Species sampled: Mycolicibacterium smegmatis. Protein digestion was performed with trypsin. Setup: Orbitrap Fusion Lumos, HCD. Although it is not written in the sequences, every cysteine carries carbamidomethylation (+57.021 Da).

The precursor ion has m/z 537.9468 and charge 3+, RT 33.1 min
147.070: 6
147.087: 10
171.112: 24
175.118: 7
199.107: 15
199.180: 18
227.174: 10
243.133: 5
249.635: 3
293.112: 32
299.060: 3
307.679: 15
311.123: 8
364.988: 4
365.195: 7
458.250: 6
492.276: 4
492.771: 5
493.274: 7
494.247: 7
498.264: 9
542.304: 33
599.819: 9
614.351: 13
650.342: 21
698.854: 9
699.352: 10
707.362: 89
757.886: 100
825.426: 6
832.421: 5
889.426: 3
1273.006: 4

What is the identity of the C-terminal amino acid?
Arginine, i.e. R.

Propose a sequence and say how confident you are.
PTNTDVAALDRPWR 99%

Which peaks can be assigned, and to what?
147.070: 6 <unassigned>
147.087: 10 <unassigned>
171.112: 24 <a2>
175.118: 7 <y1>
199.107: 15 <b2>
199.180: 18 <unassigned>
227.174: 10 <unassigned>
243.133: 5 <unassigned>
249.635: 3 <unassigned>
293.112: 32 <unassigned>
299.060: 3 <unassigned>
307.679: 15 <y4++>
311.123: 8 <unassigned>
364.988: 4 <unassigned>
365.195: 7 <y5++>
458.250: 6 <y3>
492.276: 4 <unassigned>
492.771: 5 <y8++>
493.274: 7 <unassigned>
494.247: 7 <unassigned>
498.264: 9 <unassigned>
542.304: 33 <y9++>
599.819: 9 <y10++>
614.351: 13 <y4>
650.342: 21 <y11++>
698.854: 9 <y12-NH3++>
699.352: 10 <y12-NH3++ isotope>
707.362: 89 <y12++>
757.886: 100 <y13++>
825.426: 6 <unassigned>
832.421: 5 <unassigned>
889.426: 3 <unassigned>
1273.006: 4 <unassigned>

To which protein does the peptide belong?
Xaa-Pro dipeptidyl-peptidase C-terminal domain-containing protein (MSMEI_5144, I7FRY2), residues 2 to 15.

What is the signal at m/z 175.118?
m/z 175.118 represents y1, namely the last residue (R), charge 1+.

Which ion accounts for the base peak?
The ion y13++ gives the peak at m/z 757.886; it corresponds to the last 13 residues (TNTDVAALDRPWR), charge 2+.

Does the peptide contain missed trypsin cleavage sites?
Missed sites: 0.